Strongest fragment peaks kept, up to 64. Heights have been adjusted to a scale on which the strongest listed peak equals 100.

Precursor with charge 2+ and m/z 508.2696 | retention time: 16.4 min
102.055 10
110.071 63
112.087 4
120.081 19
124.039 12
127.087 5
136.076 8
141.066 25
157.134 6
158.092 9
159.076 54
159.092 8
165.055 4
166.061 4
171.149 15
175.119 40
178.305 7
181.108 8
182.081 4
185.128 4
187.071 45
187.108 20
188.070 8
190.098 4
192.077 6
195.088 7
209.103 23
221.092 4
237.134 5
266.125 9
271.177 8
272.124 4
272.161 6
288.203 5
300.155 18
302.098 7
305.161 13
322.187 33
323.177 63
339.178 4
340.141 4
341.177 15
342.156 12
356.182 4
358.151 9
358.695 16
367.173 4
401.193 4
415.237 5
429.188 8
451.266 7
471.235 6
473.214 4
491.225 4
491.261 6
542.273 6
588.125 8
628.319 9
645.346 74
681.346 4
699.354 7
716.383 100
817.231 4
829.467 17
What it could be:
  DAIAHGYIR, probability 0.99
Mods: none | Formula: C45H70N14O13 | Calculated mass: 1014.5247 Da | Error: -0.0 ppm | Cleavages seen: 6 of 8 | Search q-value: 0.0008 | Species: Scylla paramamosain | Residues the ladder does not order: D1-A2, H5-G6
Annotated peaks:
175.119 y1 +R
288.203 y2 +I
451.266 y3 +Y
645.346 y5 +HG
323.177 y5^2
716.383 y6 +A
358.695 y6^2
829.467 y7 +I
415.237 y7^2
187.071 b2 +DA
300.155 b3 +I
158.092 y1-NH3
271.177 y2-NH3
491.261 y4-NH3
628.319 y5-NH3
699.354 y6-NH3
159.076 a2
272.161 a3
157.134 internal-AI-CO
181.108 internal-AH-CO
185.128 internal-AI
195.088 internal-HG
209.103 internal-AH
221.092 internal-GY
266.125 internal-AHG
322.187 internal-IAH
358.151 internal-HGY
429.188 internal-AHGY
471.235 internal-HGYI
110.071 imm. H
112.087 imm. R-NH3
136.076 imm. Y

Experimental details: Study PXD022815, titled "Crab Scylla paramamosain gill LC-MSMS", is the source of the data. Sample organism: Scylla paramamosain. Protein cleavage by trypsin. MS/MS on Orbitrap Fusion Lumos, fragmentation by HCD.